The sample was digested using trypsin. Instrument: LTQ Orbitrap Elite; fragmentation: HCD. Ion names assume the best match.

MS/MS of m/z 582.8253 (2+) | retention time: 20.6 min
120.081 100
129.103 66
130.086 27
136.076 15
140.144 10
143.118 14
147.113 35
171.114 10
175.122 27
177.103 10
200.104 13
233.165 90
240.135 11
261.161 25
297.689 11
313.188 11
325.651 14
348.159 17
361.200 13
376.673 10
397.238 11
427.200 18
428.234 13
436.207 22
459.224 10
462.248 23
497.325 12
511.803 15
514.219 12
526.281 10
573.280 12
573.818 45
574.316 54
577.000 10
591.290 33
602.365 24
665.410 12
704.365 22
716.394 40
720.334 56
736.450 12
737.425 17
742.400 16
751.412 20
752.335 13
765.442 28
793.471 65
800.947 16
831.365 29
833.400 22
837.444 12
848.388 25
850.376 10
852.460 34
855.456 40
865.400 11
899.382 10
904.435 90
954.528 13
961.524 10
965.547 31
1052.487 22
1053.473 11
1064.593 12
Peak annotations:
147.113	y1
602.365	y5
852.460	y7
965.547	y8
200.104	b2
313.188	b3
129.103	y1-H2O
130.086	y1-NH3
573.818	precursor-H2O++
574.316	precursor-NH3++
136.076	imm Y
Rank 1: QALSYAIDRK
Conf.: 0.90
PTMs: none
Molecular formula: C51H85N15O16
Precursor mass error: +5.3 ppm
Matched intensity: 23%
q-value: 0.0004